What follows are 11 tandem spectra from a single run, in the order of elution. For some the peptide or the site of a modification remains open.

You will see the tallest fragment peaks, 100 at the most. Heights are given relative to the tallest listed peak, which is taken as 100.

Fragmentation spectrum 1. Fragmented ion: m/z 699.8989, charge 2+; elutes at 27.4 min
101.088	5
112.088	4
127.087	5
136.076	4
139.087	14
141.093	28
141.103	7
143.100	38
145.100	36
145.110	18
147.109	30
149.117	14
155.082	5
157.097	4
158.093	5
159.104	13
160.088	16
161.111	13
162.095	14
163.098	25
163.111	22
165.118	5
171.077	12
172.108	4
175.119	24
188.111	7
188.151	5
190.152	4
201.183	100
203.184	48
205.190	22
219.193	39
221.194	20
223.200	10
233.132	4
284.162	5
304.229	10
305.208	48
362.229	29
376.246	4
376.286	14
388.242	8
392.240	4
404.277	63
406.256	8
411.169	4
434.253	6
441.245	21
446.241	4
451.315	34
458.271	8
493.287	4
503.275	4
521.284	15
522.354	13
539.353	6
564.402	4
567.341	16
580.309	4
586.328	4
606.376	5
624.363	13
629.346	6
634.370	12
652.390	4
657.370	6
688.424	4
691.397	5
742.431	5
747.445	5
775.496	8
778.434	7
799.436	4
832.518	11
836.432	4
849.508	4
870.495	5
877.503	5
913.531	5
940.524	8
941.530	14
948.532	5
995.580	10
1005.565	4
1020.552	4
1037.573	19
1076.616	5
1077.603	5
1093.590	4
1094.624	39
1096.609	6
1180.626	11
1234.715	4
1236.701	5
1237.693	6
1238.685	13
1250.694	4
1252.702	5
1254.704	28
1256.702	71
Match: (+304.21)-GPP(+15.99)GLAGAP(+15.99)GLR
How sure: low
Assignments: 112.09 (Imm-R-NH3), 158.09 (y1-NH3), 175.12 (y1), 305.21 (intact tag), 362.23 (b1), 441.25 (y4-NH3), 458.27 (y4), 586.33 (y6), 629.35 (b4), 657.37 (y7), 691.40 (precursor-NH3^2+), 742.43 (b5), 870.50 (b7), 913.53 (a8), 940.52 (y10), 941.53 (b8), 1020.55 (y11-NH3), 1037.57 (y11), 1093.59 (b10-H2O)

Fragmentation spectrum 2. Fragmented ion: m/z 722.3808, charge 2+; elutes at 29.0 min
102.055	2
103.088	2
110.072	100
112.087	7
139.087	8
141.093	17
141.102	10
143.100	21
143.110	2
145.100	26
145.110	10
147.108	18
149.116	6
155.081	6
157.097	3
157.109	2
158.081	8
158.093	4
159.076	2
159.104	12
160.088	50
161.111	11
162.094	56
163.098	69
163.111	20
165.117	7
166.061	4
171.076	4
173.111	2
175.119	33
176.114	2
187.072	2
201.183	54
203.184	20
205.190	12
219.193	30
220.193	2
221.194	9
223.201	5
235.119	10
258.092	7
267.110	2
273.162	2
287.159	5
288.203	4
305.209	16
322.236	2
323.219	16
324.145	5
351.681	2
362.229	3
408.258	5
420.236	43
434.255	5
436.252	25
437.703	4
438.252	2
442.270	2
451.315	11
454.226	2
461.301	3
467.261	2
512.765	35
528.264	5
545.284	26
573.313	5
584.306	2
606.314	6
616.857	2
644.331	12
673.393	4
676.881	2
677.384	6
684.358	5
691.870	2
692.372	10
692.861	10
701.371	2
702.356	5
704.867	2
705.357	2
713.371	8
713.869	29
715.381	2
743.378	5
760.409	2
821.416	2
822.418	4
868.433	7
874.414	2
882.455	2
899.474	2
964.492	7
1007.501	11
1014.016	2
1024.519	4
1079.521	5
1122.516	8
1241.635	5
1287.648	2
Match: (+304.21)-DWHRPC(+57.02)LR
How sure: high
Assignments: 110.07 (Imm-H), 112.09 (Imm-R-NH3), 157.11 (y1-H2O), 158.09 (y1-NH3), 175.12 (y1), 288.20 (y2), 305.21 (intact tag), 420.24 (b1), 512.77 (y7^2+), 528.26 (y4-NH3), 545.28 (y4), 606.31 (b2), 684.36 (y5-NH3), 713.37 (precursor-H2O^2+), 713.87 (precursor-NH3^2+), 715.38 (a3), 743.38 (b3), 821.42 (y6-NH3), 882.46 (b4-NH3), 899.47 (b4), 1007.50 (y7-NH3), 1024.52 (y7)

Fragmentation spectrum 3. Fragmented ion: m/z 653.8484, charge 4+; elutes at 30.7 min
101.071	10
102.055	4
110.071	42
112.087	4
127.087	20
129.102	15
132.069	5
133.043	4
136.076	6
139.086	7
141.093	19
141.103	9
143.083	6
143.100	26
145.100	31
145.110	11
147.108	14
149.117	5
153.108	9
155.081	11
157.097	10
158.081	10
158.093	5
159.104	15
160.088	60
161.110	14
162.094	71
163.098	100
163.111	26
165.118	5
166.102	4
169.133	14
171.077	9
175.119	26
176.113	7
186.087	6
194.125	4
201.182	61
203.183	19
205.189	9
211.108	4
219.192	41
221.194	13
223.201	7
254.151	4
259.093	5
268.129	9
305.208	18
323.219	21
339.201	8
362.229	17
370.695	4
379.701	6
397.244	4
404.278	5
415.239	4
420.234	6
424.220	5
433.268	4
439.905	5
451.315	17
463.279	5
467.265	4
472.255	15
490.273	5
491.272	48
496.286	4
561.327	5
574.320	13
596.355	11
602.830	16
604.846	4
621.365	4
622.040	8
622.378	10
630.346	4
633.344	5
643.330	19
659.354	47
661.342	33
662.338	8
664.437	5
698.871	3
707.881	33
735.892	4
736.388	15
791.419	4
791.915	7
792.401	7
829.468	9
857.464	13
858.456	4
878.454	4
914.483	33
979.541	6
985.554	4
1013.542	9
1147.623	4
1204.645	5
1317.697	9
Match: (+304.21)-GEP(+15.99)GPVGVQGPP(+15.99)GPAGEEGK(+304.21)R
How sure: medium
Assignments: 101.07 (Imm-Q), 102.06 (Imm-E), 112.09 (Imm-R-NH3), 158.09 (y1-NH3), 175.12 (y1), 254.15 (internal GPV), 268.13 (internal P(+15.99)GP), 305.21 (intact tag), 362.23 (b1), 397.24 (y4^2+), 424.22 (internal P(+15.99)GPVG), 439.91 (y10^3+), 463.28 (a2), 472.26 (y11^3+), 490.27 (y6^2+), 491.27 (b2), 574.32 (y8^2+), 602.83 (y9^2+), 633.34 (a4), 643.33 (b4-H2O), 659.35 (y10^2+), 661.34 (b4), 664.44 (y3), 698.87 (y11-H2O^2+), 707.88 (y11^2+), 736.39 (y12^2+), 791.42 (y13-H2O^2+), 791.92 (y13-NH3^2+), 829.47 (a6), 857.46 (b6), 878.45 (y15^2+), 914.48 (b7), 979.54 (y6), 985.55 (a8), 1013.54 (b8), 1147.62 (y8), 1204.65 (y9), 1317.70 (y10)

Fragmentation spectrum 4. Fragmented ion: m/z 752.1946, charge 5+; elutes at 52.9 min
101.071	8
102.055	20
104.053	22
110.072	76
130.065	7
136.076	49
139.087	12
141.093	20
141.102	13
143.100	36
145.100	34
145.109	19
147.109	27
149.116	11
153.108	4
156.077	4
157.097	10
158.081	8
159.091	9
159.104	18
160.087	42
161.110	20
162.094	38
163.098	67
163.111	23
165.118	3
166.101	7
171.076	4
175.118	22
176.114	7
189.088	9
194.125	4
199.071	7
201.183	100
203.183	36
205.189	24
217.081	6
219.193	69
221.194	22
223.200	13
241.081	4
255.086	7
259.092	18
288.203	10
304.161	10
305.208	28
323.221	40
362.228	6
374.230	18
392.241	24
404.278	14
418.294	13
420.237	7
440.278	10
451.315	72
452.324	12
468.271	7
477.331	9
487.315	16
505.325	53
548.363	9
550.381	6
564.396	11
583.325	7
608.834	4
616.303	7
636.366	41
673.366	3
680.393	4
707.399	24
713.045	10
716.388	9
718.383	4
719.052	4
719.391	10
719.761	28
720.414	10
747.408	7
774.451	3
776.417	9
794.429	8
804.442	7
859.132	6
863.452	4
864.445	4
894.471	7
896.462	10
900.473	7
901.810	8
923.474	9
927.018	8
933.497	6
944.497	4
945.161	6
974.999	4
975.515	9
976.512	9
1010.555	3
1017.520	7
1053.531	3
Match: (+304.21)-SLMASEEEYSTK(+304.21)EDK(+304.21)YEEEIK(+304.21) isolated at M+2
How sure: high
Assignments: 102.06 (Imm-E), 104.05 (Imm-M), 136.08 (Imm-Y), 305.21 (intact tag), 392.24 (b1), 451.32 (y1), 477.33 (a2), 487.32 (b2-H2O), 505.33 (b2), 564.40 (y2), 636.37 (b3), 707.40 (b4), 776.42 (b5-H2O), 794.43 (b5), 804.44 (y12^3+), 901.81 (y14^3+), 923.47 (b6), 933.50 (y5-H2O)

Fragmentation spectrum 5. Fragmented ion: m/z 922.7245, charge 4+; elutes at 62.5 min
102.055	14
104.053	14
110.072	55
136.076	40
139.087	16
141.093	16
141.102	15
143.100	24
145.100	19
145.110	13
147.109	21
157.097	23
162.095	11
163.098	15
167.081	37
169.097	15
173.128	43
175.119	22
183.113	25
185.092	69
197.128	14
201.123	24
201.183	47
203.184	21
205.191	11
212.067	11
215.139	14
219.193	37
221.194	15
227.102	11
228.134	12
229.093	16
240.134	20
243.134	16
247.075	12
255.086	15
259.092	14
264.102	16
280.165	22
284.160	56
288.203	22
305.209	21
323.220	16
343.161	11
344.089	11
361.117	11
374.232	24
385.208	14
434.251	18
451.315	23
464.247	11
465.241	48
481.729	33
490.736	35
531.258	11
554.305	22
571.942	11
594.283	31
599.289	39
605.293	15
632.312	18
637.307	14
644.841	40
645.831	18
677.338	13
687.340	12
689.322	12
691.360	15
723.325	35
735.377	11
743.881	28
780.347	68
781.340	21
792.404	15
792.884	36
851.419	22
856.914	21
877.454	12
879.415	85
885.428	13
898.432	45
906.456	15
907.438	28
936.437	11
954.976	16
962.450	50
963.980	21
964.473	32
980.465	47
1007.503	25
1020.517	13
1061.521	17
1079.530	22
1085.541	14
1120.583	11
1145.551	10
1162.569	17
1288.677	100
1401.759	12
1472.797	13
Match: (+304.21)-C(+57.02)EEGVTVTTPSLSGAGSYLALPALTNTHHELR isolated at M+2
How sure: high
Assignments: 102.06 (Imm-E), 110.07 (Imm-H), 136.08 (Imm-Y), 175.12 (y1), 288.20 (y2), 385.21 (internal PSLS), 465.24 (b1), 554.31 (y4), 594.28 (b2), 644.84 (y11^2+), 691.36 (y5), 723.33 (b3), 780.35 (b4), 792.40 (y6), 851.42 (a5), 879.42 (b5), 906.46 (y7), 962.45 (b6-H2O), 980.47 (b6), 1007.50 (y8), 1061.52 (b7-H2O), 1079.53 (b7), 1120.58 (y9), 1162.57 (b8-H2O), 1288.68 (y11), 1401.76 (y12), 1472.80 (y13)

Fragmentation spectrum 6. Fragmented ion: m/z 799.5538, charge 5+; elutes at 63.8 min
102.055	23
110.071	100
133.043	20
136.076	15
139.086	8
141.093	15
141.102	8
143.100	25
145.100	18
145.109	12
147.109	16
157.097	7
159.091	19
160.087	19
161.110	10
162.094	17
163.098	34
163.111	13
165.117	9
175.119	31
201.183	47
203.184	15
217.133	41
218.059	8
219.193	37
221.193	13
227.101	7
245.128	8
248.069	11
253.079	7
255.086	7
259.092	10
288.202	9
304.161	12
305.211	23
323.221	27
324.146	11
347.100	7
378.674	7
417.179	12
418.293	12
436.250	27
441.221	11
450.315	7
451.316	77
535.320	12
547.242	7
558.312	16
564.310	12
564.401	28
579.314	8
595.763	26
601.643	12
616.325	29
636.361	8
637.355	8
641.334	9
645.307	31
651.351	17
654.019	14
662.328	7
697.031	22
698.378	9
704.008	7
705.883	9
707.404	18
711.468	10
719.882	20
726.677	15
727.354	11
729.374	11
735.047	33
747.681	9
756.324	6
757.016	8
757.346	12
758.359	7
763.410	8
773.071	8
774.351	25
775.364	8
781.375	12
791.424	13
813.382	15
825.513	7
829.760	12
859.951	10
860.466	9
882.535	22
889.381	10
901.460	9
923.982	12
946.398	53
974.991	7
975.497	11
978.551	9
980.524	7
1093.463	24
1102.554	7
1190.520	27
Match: (+304.21)-MVTALGTHWHPEHFC(+57.02)C(+57.02)VSC(+57.02)GEPFGDEGFHER isolated at M+3
How sure: high
Assignments: 102.06 (Imm-E), 110.07 (Imm-H), 133.04 (Imm-C(cam)), 159.09 (Imm-W), 175.12 (y1), 304.16 (y2), 305.21 (intact tag), 347.10 (internal C(+57.02)GE), 378.67 (y6-H2O^2+), 417.18 (internal PFGD), 436.25 (b1), 441.22 (y3), 535.32 (b2), 547.24 (y9^2+), 558.31 (b8^2+), 595.76 (y10^2+), 636.36 (b3), 645.31 (y5), 651.35 (b9^2+), 707.40 (b4), 719.88 (b10^2+), 757.02 (b16^3+), 757.35 (b16^3+ isotope), 774.35 (y6), 889.38 (y7), 901.46 (b13^2+), 946.40 (y8), 974.99 (b14^2+), 975.50 (b14^2+ isotope), 978.55 (b7), 1093.46 (y9), 1190.52 (y10)

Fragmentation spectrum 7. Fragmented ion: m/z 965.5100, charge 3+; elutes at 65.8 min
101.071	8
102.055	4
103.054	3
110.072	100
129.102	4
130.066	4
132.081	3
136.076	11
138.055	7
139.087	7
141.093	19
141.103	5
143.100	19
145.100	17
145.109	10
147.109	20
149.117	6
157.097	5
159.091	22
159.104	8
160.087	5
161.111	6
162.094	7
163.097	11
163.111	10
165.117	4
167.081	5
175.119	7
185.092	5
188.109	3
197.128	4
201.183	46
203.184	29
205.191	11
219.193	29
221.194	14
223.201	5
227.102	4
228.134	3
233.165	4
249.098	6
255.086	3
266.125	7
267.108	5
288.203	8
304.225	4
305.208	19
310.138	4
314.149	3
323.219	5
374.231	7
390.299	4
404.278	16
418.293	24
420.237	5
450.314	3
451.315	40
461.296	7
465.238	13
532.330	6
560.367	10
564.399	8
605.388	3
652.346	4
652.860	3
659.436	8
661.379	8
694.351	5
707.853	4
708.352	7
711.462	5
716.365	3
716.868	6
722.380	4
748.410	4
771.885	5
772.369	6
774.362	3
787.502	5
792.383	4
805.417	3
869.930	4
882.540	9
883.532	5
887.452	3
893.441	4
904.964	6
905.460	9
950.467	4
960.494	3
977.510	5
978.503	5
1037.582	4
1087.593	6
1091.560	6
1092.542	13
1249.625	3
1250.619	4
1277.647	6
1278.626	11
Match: (+304.21)-INESTQ(+0.98)NWHQLENIGNFIK(+304.21)
How sure: low
Also possible: (+304.21)-INESTQNWHQ(+0.98)LENIGNFIK(+304.21) (very low); (+304.21)-INESTQN(+0.98)WHQLENIGNFIK(+304.21) (very low)
Assignments, taking the likeliest candidate: 101.07 (Imm-Q), 102.06 (Imm-E), 110.07 (Imm-H), 159.09 (Imm-W), 305.21 (intact tag), 390.30 (a1), 418.29 (b1), 451.32 (y1), 532.33 (b2), 564.40 (y2), 661.38 (b3), 708.35 (b9^2+), 711.46 (y3), 748.41 (b4), 772.37 (b10^2+), 882.54 (y5), 893.44 (b12^2+), 950.47 (b13^2+), 960.49 (b6-H2O), 978.50 (b6), 1092.54 (b7), 1250.62 (a8), 1278.63 (b8)

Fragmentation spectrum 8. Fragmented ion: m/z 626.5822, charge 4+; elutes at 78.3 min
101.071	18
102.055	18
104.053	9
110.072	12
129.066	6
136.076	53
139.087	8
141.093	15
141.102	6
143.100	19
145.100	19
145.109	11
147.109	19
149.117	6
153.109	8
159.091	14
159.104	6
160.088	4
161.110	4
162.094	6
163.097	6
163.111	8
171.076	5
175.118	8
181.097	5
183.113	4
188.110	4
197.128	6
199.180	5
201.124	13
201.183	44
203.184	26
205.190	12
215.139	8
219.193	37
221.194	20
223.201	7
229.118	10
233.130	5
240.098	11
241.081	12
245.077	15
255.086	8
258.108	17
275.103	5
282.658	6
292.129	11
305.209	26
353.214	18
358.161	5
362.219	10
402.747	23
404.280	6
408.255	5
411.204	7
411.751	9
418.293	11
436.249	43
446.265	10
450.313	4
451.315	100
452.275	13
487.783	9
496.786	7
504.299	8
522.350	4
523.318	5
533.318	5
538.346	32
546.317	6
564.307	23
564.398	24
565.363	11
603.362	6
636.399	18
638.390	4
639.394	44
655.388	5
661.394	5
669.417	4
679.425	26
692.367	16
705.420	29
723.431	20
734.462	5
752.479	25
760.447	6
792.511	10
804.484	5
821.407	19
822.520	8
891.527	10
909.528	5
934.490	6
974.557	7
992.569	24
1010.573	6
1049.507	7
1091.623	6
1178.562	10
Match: (+304.21)-MQQQ(+0.98)LDEYQELLDIK(+304.21)
How sure: fairly high
Assignments: 101.07 (Imm-Q), 102.06 (Imm-E), 104.05 (Imm-M), 136.08 (Imm-Y), 305.21 (intact tag), 358.16 (internal Q(+0.98)LD), 408.26 (a1), 436.25 (b1), 451.32 (y1), 564.31 (b2), 564.40 (y2), 679.43 (y3), 692.37 (b3), 792.51 (y4), 821.41 (b4), 934.49 (b5), 1049.51 (b6), 1178.56 (b7)

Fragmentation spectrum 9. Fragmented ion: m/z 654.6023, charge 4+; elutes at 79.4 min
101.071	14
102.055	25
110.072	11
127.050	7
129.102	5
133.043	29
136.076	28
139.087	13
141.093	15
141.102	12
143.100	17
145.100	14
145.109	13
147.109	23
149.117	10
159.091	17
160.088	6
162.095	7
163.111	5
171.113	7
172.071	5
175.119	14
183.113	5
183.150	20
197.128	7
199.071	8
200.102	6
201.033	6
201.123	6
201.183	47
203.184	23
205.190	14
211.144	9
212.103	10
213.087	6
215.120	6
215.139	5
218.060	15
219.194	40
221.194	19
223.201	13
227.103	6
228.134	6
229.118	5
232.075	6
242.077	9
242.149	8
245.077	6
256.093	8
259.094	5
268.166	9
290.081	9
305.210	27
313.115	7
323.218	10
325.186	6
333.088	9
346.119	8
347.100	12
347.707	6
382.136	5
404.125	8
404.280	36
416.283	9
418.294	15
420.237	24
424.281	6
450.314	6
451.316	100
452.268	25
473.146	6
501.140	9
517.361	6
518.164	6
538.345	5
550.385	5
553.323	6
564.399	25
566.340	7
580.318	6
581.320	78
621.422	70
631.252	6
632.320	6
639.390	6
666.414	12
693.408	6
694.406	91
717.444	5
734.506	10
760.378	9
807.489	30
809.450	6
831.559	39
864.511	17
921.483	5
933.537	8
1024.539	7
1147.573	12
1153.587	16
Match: (+304.21)-FELLGC(+57.02)ELN(+0.98)GC(+57.02)ANPLGLK(+304.21) isolated at M+1
How sure: low
Also possible: (+304.21)-FELLGC(+57.02)ELNGC(+57.02)ANPLGLK(+304.21) isolated at M+2 (very low); (+304.21)-FELLGC(+57.02)ELNGC(+57.02)AN(+0.98)PLGLK(+304.21) isolated at M+1 (very low)
Assignments, taking the likeliest candidate: 102.06 (Imm-E), 133.04 (Imm-C(cam)), 268.17 (internal PLG), 305.21 (intact tag), 325.19 (internal NPL), 333.09 (internal N(+0.98)GC(+57.02)), 346.12 (internal C(+57.02)AN), 347.10 (internal GC(+57.02)E), 404.13 (internal N(+0.98)GC(+57.02)A), 416.28 (y5^2+), 424.28 (a1), 451.32 (y1), 553.32 (a2), 564.40 (y2), 580.32 (y8-NH3^2+), 581.32 (b2), 621.42 (y3), 666.41 (a3), 694.41 (b3), 734.51 (y4), 807.49 (b4), 831.56 (y5), 864.51 (b5), 1024.54 (b6), 1153.59 (b7)

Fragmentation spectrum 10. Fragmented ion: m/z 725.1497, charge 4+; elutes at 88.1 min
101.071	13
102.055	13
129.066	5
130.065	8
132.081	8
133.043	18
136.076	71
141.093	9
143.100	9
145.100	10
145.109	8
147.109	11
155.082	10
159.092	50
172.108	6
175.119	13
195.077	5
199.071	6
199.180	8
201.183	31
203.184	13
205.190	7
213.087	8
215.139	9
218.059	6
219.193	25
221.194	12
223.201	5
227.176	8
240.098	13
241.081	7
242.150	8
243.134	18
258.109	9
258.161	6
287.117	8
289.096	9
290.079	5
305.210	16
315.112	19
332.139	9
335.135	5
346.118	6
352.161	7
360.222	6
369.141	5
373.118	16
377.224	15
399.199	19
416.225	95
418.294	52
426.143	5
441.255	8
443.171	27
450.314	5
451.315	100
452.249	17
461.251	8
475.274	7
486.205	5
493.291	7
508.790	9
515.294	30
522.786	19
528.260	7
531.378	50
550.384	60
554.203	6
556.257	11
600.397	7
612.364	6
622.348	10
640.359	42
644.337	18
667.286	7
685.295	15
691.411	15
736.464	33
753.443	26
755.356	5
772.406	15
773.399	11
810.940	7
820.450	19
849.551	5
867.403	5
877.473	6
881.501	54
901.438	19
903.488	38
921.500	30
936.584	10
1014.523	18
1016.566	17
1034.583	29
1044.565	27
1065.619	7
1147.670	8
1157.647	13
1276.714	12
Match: (+304.21)-LLC(+57.02)ETLLEPGC(+57.02)QLESLWVK(+304.21) isolated at M+1
How sure: high
Assignments: 101.07 (Imm-Q), 102.06 (Imm-E), 133.04 (Imm-C(cam)), 159.09 (Imm-W), 305.21 (intact tag), 315.11 (internal PGC(+57.02)), 346.12 (internal GC(+57.02)Q), 360.22 (y3-NH3^2+), 418.29 (b1), 443.17 (internal PGC(+57.02)Q), 451.32 (y1), 531.38 (b2), 550.38 (y2), 556.26 (internal PGC(+57.02)QL), 685.30 (internal PGC(+57.02)QLE), 691.41 (b3), 736.46 (y3), 810.94 (y11^2+), 820.45 (b4), 849.55 (y4), 903.49 (b5-H2O), 921.50 (b5), 936.58 (y5), 1016.57 (b6-H2O), 1034.58 (b6), 1065.62 (y6), 1147.67 (b7), 1276.71 (b8)

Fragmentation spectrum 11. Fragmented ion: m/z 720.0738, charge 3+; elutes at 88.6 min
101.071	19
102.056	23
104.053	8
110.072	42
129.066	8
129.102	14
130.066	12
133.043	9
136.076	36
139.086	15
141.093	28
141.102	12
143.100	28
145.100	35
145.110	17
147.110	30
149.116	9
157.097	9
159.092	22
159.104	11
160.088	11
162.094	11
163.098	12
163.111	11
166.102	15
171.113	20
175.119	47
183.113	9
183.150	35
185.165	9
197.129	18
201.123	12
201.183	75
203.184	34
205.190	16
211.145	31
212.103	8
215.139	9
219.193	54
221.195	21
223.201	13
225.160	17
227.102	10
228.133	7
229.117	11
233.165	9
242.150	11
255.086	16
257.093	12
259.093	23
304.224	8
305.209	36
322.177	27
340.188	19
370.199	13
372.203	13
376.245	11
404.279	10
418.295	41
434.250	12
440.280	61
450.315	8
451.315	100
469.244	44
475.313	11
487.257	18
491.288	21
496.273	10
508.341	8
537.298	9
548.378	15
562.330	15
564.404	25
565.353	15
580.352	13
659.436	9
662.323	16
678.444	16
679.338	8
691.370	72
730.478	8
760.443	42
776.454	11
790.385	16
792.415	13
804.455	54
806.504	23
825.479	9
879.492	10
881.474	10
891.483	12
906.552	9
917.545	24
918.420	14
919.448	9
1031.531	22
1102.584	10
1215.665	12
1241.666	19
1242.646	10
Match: (+304.21)-WAELLPLLQQC(+57.02)Q(+0.98)VVR
How sure: fairly high
Also possible: (+304.21)-WAELLPLLQQ(+0.98)C(+57.02)QVVR (very low)
Assignments, taking the likeliest candidate: 101.07 (Imm-Q), 102.06 (Imm-E), 133.04 (Imm-C(cam)), 159.09 (Imm-W), 175.12 (y1), 491.29 (b1), 562.33 (b2), 662.32 (y5), 691.37 (b3), 790.39 (y6), 804.46 (b4), 917.55 (b5), 1031.53 (y8), 1241.67 (y10)

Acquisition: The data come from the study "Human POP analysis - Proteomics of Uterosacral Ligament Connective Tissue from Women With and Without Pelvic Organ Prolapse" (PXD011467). The sample comes from Homo sapiens. Sample conditions: material: uterosacral ligament connective tissue. Enzymatic digestion was performed using trypsin. The instrument was Q Exactive.